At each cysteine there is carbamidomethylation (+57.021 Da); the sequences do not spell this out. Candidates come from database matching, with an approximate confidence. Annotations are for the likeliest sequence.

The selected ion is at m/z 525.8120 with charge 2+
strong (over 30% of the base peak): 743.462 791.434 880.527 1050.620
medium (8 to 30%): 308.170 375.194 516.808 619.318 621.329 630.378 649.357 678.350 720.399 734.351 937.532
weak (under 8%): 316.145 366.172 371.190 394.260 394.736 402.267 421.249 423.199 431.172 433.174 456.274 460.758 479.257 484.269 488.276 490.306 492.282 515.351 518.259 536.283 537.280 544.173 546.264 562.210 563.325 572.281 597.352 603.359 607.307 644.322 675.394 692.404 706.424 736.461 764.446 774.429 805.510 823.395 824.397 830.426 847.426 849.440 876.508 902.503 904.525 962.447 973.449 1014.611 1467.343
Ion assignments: y4 = 402.267; y5 +L = 515.351; y6 +D = 630.378; y7 +L = 743.462; y8 +H = 880.527; y9 +G = 937.532; b3 +LGH = 308.170; b4 +L = 421.249; b5 +D = 536.283; b6 +L = 649.357; b7 +A = 720.399; b8 +A = 791.434; b9 +L = 904.525; y9-NH3 2+ = 460.758; b5-H2O = 518.259; a7 = 692.404; precursor-H2O 2+ = 516.808; precursor = 1050.620; HLD internal = 366.172; DLAA internal = 371.190; GHLD internal = 423.199; HLDL internal = 479.257
Plausible peptides:
  LGHLDLAALK (0.99)
Mods: none | Precursor error: -13.2 ppm | Cleavages seen: 9 of 9 | Protein match: Mitochondrial thiamine pyrophosphate carrier 1 (PDIGIT_LOCUS1100, A0A9W4U3G0) | Location: 24-33 | Protein's organism: Periconia digitata | Precursor neutral mass: 1049.609 Da
Likely co-fragmented peptide: SDLDMLAER, 2+, precursor 525.25. Ions: y3 = 375.194; b4 = 431.172; y4 = 488.276; b5 = 562.210; y5 = 619.318; y7 = 847.426

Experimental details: The sample comes from Periconia digitata. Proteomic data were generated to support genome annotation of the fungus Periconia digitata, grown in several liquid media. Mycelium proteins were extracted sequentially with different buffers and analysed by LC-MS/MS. Experimental condition: strain: Y3 (CNCM I-4278); material: mycelium. Proteins were cut into peptides with trypsin. The measurements were made on timsTOF Pro.